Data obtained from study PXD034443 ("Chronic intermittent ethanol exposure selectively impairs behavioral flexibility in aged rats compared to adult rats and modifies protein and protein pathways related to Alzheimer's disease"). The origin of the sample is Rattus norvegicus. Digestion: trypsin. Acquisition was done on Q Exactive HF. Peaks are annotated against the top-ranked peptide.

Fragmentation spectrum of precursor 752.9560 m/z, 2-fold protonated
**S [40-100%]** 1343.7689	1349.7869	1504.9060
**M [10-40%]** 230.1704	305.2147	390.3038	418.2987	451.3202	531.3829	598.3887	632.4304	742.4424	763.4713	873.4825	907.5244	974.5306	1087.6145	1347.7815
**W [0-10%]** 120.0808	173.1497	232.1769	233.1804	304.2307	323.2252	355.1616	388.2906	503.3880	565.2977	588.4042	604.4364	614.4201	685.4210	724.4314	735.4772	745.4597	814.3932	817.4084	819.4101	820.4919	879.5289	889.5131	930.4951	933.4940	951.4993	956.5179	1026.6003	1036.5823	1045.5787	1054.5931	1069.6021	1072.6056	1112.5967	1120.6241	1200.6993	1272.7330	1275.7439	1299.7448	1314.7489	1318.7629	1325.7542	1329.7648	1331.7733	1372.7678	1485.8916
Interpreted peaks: 451.3202 = y1 | 598.3887 = y2 | 685.4210 = y3 | 742.4424 = y4 | 873.4825 = y5 | 974.5306 = y6 | 1087.6145 = y7 | 418.2987 = b1 | 531.3829 = b2 | 632.4304 = b3 | 763.4713 = b4 | 820.4919 = b5 | 907.5244 = b6 | 1054.5931 = b7 | 724.4314 = y4-H2O | 956.5179 = y6-H2O | 1069.6021 = y7-H2O | 614.4201 = b3-H2O | 745.4597 = b4-H2O | 889.5131 = b6-H2O | 1036.5823 = b7-H2O | 390.3038 = a1 | 503.3880 = a2 | 604.4364 = a3 | 735.4772 = a4 | 879.5289 = a6 | 1026.6003 = a7 | 1504.9060 = precursor | 120.0808 = imm. F | 305.2147 = tag ion
Likeliest peptide: [TMTpro]-LLTMGSFK[TMTpro] (99%)
Intensity explained: 59%
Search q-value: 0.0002
Observed mass: 1503.897 Da
Residues the ladder does not order: none